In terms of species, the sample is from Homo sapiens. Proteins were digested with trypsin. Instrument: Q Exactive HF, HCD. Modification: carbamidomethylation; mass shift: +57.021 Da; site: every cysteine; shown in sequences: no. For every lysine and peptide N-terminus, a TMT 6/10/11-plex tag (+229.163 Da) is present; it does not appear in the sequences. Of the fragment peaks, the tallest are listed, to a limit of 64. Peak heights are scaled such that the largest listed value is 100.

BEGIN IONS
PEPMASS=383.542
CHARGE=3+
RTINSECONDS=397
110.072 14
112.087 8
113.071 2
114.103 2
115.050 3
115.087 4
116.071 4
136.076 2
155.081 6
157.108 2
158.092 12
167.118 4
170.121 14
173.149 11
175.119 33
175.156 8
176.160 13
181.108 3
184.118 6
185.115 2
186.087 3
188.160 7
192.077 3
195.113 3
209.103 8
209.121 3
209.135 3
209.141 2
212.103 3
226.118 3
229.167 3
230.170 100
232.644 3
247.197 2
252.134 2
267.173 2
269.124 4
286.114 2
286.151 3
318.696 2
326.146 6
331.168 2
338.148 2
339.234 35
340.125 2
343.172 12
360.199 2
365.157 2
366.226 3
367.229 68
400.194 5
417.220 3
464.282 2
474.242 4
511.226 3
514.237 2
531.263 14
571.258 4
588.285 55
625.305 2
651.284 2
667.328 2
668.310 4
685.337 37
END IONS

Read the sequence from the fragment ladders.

Neutral precursor mass: 1147.604 Da, from m/z 383.542 at charge 3+.

From the C-terminus, the y series, with water plus one proton (19.018) as its origin:
y1 175.119: +156.101 = R
y3 360.199: +185.080 = a gap consistent with A + N, or G + Q
y4 417.220: +57.021 = G
y5 474.242: +57.022 = G
y6 531.263: +57.021 = G
y7 588.285: +57.022 = G
y8 685.337: +97.052 = P
Interval from the last y ion to the full peptide (MH+): 463.27 = a gap consistent with A + Y, or F + S, or H + P, after taking off the terminal +229.16

The b ladder begins at 1.007 (a proton) and is read from the N-terminus:
b1 367.229: +366.222 = H with the terminal +229.16
b2 464.282: +97.053 = P

These singly charged ions give only part of the sequence: HPPGGGG[185.080 Da]R.

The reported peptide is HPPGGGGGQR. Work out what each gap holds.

185.080: GQ, 185.080 by calculation
Whole peptide: calculated 1147.605 Da, measured 1147.604.

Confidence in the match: almost certain
Peak labels:
| m/z | ion |
|---|---|
| 110.072 | imm H |
| 112.087 | imm R-NH3 |
| 115.050 | int(GG) |
| 155.081 | int(PG) |
| 157.108 | y(1)-H2O |
| 158.092 | y(1)-NH3 |
| 167.118 | int(PP-CO) |
| 175.119 | y(1) |
| 184.118 | b(1)++ |
| 186.087 | int(GQ) |
| 195.113 | int(PP) |
| 212.103 | int(PGG) |
| 230.170 | intact tag |
| 232.644 | b(2)++ |
| 252.134 | int(PPG) |
| 269.124 | int(PGGG) |
| 286.151 | y(2)-NH3 |
| 326.146 | int(PGGGG) |
| 339.234 | a(1) |
| 343.172 | y(8)++ |
| 360.199 | y(3) |
| 367.229 | b(1) |
| 400.194 | y(4)-NH3 |
| 417.220 | y(4) |
| 464.282 | b(2) |
| 474.242 | y(5) |
| 514.237 | y(6)-NH3 |
| 531.263 | y(6) |
| 571.258 | y(7)-NH3 |
| 588.285 | y(7) |
| 668.310 | y(8)-NH3 |
| 685.337 | y(8) |